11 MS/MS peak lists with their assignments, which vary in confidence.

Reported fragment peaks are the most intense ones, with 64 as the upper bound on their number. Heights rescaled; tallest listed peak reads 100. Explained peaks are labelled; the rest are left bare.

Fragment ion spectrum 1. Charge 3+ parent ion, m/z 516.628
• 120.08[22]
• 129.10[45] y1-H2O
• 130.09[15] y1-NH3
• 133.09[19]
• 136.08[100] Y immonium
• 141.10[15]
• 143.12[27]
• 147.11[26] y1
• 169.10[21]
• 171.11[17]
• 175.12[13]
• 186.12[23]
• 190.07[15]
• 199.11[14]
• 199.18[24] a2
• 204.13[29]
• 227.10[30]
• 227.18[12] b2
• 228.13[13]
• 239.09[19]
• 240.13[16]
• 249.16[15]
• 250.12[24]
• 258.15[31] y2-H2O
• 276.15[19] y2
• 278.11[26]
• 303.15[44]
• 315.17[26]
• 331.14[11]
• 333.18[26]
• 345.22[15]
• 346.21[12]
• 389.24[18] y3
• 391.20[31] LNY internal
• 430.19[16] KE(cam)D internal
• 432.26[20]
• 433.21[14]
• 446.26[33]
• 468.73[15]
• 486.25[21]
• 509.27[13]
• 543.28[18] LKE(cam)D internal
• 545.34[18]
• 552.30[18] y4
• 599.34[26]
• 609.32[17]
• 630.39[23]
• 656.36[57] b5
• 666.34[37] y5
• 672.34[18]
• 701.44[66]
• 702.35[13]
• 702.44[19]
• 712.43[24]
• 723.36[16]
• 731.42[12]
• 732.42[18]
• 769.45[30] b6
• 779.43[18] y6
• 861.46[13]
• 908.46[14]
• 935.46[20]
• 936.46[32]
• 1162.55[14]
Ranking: {"ILKE(cam)DILNYLEK": "20%", "ILK(cam)EDILNYLEK": "20%", "(cam)-ILKEDILNYLEK": "15%", "ILKED(cam)ILNYLEK": "15%"}
Same sequence; the site is what is uncertain.
Precursor neutral mass: 1546.862 Da

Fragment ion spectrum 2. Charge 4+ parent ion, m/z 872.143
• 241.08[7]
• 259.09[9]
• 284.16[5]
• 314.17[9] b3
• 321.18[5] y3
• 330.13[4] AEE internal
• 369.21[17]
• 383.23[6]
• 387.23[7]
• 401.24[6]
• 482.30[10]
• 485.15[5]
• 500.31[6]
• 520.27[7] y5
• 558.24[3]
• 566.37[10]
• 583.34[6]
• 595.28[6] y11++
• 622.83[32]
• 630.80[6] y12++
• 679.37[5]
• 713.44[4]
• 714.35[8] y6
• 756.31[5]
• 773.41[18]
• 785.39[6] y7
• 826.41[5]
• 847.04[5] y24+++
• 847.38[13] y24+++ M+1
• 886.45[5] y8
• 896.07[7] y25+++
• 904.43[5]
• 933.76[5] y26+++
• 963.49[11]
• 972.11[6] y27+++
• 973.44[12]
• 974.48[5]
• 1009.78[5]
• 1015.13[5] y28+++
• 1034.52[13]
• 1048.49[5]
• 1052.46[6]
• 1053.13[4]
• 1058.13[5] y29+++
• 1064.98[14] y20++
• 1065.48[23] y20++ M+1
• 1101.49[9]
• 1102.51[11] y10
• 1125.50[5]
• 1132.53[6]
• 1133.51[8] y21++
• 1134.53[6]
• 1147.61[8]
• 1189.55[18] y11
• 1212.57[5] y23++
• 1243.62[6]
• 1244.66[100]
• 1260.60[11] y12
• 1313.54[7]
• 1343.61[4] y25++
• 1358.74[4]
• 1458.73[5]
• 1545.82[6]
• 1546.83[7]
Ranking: {"LAEEEDLFDSAHPEEGDLDLASESTAH(cam)AQSSK": "75%"}
Precursor neutral mass: 3484.543 Da

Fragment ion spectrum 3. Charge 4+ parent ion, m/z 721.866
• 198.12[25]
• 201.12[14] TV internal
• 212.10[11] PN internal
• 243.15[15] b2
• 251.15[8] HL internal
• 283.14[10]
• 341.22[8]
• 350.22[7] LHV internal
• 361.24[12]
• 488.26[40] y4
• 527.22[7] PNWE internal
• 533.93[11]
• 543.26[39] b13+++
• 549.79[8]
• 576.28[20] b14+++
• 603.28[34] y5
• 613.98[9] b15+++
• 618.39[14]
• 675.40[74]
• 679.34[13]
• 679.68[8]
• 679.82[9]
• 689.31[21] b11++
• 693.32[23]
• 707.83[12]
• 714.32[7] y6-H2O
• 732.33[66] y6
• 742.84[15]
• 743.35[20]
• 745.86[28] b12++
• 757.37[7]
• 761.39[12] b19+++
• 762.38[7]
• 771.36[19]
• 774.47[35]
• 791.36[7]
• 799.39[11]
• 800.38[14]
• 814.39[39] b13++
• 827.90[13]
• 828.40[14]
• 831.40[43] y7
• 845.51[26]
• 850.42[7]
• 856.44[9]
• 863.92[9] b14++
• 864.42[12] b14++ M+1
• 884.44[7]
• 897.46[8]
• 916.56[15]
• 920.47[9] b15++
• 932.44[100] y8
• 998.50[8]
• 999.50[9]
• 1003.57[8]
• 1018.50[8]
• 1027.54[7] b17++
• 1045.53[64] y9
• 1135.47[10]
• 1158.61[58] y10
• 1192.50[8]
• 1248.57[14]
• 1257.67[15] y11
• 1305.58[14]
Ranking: {"GK(cam)PNWEHLNEDLHVLITVEDAQNR": "20%", "GKPNWEH(cam)LNEDLHVLITVEDAQNR": "5%", "(cam)-GKPNWEHLNEDLHVLITVEDAQNR": "5%"}
Same sequence; the site is what is uncertain.
Precursor neutral mass: 2883.435 Da

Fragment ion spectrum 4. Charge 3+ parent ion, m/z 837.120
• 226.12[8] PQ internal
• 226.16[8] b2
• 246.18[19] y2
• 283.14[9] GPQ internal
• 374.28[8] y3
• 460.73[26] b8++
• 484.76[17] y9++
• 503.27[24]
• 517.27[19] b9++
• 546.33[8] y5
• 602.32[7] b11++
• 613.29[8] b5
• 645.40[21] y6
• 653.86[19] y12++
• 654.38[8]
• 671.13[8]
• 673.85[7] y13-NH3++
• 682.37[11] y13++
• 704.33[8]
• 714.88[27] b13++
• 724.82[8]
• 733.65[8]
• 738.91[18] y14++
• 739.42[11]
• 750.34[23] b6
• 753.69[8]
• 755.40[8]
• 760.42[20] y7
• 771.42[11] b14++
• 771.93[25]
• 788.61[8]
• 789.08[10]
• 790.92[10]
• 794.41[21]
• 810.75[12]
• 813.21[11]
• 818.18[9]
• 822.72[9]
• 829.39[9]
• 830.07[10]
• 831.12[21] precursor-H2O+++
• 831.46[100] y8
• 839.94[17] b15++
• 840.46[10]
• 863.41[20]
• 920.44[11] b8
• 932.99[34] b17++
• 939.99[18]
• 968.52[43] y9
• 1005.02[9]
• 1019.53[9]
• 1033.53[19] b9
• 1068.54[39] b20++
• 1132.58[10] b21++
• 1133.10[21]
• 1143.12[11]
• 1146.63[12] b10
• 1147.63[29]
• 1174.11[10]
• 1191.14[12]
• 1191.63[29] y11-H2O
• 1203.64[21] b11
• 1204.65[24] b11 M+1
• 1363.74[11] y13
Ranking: {"(+26)-KAEEEHLGILGPQLHADVGDKVK": "55%"}
Precursor neutral mass: 2508.338 Da

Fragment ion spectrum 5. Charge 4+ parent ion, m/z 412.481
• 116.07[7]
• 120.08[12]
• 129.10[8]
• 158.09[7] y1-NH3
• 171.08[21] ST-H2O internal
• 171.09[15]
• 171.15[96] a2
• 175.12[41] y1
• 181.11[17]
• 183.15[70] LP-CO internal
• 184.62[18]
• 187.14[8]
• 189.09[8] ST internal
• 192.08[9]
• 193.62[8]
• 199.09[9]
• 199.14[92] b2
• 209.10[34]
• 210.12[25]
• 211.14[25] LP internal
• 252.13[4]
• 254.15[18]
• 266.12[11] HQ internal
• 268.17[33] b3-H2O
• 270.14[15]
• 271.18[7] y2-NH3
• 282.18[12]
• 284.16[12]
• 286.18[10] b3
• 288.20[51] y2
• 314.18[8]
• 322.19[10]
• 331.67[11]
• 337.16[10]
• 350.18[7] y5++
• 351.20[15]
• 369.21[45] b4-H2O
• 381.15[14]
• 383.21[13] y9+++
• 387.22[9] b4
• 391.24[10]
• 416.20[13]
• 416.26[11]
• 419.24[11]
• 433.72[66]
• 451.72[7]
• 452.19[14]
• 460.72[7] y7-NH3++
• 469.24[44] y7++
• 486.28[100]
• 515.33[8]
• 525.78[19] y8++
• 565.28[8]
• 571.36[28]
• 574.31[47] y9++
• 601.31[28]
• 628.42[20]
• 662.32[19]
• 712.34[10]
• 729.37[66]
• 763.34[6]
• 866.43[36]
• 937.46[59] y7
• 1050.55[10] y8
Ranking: {"VVSTLPITHQD(-h2o)WLR": "75%", "VVSTLPIT(-h2o)HQDWLR": "10%"}
Same sequence; the site is what is uncertain.
Precursor neutral mass: 1645.895 Da

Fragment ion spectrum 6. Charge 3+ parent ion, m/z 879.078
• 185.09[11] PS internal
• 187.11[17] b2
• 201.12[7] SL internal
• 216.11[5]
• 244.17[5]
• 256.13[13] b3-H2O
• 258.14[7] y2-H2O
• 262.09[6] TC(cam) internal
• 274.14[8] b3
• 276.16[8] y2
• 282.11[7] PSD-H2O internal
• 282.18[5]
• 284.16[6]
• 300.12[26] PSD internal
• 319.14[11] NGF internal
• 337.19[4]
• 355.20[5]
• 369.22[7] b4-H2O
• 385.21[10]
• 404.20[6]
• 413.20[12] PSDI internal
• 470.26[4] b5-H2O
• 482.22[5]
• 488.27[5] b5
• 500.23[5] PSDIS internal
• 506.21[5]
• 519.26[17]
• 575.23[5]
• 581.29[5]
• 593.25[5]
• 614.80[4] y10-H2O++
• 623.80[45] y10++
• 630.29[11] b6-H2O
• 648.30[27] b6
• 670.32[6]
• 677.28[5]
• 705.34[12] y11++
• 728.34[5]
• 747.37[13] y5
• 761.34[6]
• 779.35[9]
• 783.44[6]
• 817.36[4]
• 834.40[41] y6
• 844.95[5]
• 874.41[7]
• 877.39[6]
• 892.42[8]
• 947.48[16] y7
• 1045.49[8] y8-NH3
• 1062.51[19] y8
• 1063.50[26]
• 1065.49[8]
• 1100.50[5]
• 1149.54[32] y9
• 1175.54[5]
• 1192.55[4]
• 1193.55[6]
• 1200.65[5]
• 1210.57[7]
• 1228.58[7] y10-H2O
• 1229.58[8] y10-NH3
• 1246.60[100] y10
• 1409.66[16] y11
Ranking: {"SVSLTC(cam)M(ox)INGFYPSDISVE(cam)WEK": "25%", "SVSLTC(cam)M(ox)INGFYPSDISVEWE(cam)K": "10%"}
Same sequence; the site is what is uncertain.
Precursor neutral mass: 2634.212 Da

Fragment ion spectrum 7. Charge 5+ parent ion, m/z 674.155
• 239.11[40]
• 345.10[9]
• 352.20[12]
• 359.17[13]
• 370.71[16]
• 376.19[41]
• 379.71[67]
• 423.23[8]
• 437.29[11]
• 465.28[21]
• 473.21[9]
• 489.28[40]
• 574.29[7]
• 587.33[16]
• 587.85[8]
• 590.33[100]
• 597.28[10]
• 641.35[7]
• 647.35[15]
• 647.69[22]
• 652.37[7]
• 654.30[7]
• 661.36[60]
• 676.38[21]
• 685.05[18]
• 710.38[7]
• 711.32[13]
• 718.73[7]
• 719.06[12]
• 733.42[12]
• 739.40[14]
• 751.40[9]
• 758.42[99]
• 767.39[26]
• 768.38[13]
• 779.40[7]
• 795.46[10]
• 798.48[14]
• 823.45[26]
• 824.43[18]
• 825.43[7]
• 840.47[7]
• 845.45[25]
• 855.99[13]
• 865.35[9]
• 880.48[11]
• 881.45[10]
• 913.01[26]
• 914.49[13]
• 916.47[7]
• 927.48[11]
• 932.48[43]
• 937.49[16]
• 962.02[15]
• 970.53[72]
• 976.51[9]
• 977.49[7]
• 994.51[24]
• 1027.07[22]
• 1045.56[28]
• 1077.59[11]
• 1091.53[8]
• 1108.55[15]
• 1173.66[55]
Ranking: no reliable match
Precursor neutral mass: 3365.739 Da

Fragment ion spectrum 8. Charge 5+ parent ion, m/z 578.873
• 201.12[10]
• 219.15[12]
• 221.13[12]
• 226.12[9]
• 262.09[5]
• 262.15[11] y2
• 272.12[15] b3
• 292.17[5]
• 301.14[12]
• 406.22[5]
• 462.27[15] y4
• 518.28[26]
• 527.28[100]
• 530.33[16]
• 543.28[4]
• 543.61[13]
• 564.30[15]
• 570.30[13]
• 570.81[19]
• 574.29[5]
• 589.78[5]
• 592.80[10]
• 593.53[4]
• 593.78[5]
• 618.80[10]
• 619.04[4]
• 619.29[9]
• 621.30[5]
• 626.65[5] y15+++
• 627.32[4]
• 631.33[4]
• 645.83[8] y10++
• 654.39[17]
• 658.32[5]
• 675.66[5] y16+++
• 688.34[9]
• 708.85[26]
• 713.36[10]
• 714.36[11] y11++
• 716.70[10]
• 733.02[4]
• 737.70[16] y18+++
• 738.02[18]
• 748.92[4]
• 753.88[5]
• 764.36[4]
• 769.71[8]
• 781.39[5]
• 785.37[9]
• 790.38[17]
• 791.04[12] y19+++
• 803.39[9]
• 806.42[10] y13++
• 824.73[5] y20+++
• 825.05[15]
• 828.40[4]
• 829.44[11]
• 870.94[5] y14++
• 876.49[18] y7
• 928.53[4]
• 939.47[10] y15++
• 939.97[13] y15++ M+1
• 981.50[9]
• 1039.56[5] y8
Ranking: {"GDVFTC(cam)SVM(ox)HEALHNHYTQK(cam)SISR": "70%"}
Precursor neutral mass: 2889.329 Da

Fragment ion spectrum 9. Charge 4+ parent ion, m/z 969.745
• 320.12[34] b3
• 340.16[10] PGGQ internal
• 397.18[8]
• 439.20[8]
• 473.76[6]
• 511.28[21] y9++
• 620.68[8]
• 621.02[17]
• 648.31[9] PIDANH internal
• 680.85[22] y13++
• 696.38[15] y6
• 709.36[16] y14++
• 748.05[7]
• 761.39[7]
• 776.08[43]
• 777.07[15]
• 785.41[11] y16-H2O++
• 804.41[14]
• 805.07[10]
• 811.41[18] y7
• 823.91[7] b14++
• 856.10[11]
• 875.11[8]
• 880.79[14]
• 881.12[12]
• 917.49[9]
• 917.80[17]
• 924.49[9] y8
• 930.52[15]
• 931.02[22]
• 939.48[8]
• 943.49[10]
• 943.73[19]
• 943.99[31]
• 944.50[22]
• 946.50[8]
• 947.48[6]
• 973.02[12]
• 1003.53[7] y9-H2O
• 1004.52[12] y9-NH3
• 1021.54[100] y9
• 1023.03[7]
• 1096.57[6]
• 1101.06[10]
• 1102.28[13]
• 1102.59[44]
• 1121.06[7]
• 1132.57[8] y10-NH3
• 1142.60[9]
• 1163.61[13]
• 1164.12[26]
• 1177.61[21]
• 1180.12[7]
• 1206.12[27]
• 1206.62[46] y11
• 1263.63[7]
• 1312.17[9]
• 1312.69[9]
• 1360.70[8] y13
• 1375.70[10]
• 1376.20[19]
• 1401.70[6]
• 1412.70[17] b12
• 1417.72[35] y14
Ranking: {"GDFFPPERPQQLPHGLGGIGM(cam)GLGPGGQPIDANHLNK": "25%", "GDFFPPERPQQLPH(cam)GLGGIGMGLGPGGQPIDANHLNK": "10%"}
Same sequence; the site is what is uncertain.
Precursor neutral mass: 3874.951 Da

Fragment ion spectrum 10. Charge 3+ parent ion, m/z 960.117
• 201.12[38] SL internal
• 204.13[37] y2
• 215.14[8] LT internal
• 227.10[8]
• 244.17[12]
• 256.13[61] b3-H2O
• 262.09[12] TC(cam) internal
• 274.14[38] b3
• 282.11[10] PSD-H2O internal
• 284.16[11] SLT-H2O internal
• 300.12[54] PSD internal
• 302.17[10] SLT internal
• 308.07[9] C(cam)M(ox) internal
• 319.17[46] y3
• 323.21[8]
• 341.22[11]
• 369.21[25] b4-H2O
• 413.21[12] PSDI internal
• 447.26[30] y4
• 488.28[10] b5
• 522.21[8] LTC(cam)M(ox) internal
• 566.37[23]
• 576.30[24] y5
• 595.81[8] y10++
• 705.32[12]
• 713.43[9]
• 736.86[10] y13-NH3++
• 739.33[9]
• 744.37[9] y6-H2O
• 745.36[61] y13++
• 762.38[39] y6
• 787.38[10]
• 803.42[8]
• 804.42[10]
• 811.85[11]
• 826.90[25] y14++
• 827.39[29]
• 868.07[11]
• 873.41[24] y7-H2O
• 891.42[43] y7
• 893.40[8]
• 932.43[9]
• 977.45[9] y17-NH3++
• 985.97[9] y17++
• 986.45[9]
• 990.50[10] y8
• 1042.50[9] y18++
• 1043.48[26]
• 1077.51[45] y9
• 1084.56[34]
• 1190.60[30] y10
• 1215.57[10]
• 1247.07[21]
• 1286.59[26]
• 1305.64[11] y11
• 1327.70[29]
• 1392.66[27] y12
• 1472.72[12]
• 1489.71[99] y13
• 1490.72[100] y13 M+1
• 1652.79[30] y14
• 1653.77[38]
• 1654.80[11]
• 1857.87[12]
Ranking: {"SVSLTC(cam)M(ox)INGFYPSDISVEWEKN(deam)GK": "99%"}
Chemical formula: C126H192N30O43S2; Monoisotopic mass: 2877.3201 Da; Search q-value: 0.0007; Precursor neutral mass: 2877.329 Da

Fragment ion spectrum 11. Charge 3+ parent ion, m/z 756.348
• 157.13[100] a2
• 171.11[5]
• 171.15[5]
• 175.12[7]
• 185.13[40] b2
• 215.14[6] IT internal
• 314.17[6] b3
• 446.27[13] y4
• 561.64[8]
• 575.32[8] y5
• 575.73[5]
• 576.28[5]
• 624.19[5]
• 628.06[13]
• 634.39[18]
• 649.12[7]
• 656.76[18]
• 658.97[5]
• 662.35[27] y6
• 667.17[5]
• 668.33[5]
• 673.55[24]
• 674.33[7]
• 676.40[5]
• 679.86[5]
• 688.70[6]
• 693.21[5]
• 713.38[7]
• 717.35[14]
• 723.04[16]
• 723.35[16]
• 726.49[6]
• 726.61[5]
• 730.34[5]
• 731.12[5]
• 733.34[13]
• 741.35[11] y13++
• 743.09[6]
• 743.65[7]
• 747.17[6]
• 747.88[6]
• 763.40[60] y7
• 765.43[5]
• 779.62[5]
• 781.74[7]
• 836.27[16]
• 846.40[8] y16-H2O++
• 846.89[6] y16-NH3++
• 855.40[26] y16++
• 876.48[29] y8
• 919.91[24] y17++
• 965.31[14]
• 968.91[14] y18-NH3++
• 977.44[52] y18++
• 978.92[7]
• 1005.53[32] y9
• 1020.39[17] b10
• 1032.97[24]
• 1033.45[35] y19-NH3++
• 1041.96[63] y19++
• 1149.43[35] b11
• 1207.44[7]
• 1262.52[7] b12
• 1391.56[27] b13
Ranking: {"AIEDEGGNPDEIEITSEGNKK with a sodium ion in place of a proton (+21.982 Da) (unlocalised)": "90%"}
Species: Homo sapiens; Precursor neutral mass: 2266.022 Da

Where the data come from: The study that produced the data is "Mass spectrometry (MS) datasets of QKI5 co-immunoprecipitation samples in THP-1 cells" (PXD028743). In terms of species, the sample is from Homo sapiens. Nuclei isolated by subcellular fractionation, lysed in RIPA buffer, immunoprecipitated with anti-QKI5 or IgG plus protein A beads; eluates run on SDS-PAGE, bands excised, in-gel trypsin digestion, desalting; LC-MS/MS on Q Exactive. Conditions of this sample: strain: THP-1; material: nuclear lysate; treatment: anti-QKI5 immunoprecipitation. Protein cleavage by trypsin. The instrument was Q Exactive, and the fragmentation method was HCD.